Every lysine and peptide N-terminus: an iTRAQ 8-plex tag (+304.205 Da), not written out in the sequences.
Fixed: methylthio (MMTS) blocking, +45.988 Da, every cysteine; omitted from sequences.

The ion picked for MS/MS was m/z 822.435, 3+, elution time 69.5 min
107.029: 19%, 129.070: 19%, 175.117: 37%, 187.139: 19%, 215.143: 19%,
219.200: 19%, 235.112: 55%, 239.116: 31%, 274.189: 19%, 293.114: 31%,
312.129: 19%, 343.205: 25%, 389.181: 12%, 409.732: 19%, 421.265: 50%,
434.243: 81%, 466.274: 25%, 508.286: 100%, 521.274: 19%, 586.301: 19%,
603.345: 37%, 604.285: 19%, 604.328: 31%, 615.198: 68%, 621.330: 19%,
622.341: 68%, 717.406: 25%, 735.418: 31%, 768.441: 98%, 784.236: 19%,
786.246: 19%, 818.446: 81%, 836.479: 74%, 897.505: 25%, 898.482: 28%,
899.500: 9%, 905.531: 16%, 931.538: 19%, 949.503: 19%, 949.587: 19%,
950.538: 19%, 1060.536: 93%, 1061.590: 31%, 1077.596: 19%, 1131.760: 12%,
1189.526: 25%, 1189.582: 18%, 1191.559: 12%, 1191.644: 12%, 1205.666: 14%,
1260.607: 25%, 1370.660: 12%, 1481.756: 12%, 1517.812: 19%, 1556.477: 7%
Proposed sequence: ESTITLQQAEYEFLSFVR, probability 0.99
Elemental formula: C105[13C]7H173N26[15N]O35; Matched intensity: 48%; Cleavages seen: 11 of 17; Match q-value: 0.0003; From protein: Oligoribonuclease, mitochondrial (REXO2, Q9Y3B8); Location: 112-129; Protein's organism: Homo sapiens; Neutral mass: 2464.283 Da; Order not shown by the fragments: E1-T3, L6-Q7, Y11-E12, F13-L14, S15-F16
Assigned peaks: 175.117 y1 | 274.189 y2 | 293.114 int(EY) | 508.286 y4 | 586.301 y9-18^2 | 604.328 b3-18 | 622.341 b3 | 717.406 b4-18 | 735.418 b4 | 768.441 y6 | 818.446 b5-18 | 836.479 b5 | 931.538 b6-18 | 1060.536 y8 | 1077.596 b7 | 1189.582 y9 | 1205.666 b8 | 1260.607 y10 | 1370.660 y11-18

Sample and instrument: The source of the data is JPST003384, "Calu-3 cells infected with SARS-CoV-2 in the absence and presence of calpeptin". The sample was taken from Homo sapiens. The sample: strain: Calu-3; material: cells. Proteins were digested with trypsin. The experiment used TripleTOF 5600 as its mass spectrometer.